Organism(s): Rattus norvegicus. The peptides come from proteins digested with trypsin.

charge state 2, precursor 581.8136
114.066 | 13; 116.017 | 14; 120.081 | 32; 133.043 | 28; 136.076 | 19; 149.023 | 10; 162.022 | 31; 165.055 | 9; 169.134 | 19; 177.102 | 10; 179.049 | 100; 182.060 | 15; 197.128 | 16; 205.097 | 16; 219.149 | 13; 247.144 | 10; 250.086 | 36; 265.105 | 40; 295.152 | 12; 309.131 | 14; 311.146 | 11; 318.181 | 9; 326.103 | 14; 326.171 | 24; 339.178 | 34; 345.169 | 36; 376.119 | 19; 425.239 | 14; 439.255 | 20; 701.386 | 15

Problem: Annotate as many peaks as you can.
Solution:
mz,ion
133.043,Imm-C(cam)
136.076,Imm-Y
169.134,a2
179.049,y1
197.128,b2
250.086,y2
326.171,PVE internal
425.239,b4
439.255,PVEL internal
701.386,b6

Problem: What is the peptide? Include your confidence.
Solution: VPVELYVLAC[Carbamidomethyl] (high)

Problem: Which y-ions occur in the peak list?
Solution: y1 and y2.